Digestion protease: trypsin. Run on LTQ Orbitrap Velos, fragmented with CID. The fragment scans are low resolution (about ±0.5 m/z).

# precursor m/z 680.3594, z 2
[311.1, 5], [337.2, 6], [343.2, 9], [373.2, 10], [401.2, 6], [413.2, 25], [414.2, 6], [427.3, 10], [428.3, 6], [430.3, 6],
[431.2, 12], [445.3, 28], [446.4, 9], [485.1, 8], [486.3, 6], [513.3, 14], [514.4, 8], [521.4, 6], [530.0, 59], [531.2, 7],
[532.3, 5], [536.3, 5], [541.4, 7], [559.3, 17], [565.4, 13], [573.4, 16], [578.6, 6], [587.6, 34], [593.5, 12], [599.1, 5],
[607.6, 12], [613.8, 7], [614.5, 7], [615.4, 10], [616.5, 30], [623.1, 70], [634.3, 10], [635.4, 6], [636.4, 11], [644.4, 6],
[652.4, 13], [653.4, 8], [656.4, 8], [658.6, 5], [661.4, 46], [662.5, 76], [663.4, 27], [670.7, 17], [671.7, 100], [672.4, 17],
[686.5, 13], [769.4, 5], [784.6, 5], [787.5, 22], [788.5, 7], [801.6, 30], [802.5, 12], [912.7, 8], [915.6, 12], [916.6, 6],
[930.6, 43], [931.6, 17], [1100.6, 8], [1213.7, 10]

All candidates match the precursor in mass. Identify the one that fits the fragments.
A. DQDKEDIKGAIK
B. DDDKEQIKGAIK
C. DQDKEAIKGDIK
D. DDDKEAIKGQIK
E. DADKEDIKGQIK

Answer: E, DADKEDIKGQIK.

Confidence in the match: secure, 99%
Explained peaks:
ion	m/z
y4	445.3
y5	573.4
y6	686.5
y7	801.6
y7++	401.2
y8	930.6
y9++	530.0
y10++	587.6
y11++	623.1
b4	430.3
b5	559.3
b7	787.5
b8	915.6
b10	1100.6
b11	1213.7
b11++	607.6
y4-H2O	427.3
y7-NH3	784.6
y8-H2O	912.7
b4-NH3	413.2
b5-H2O	541.4
b6-H2O	656.4
b7-H2O	769.4
p-H2O++	671.7
b4-NH3 isotope	414.2
y4 isotope	446.4
b7 isotope	788.5
y7 isotope	802.5
b8 isotope	916.6
y8 isotope	931.6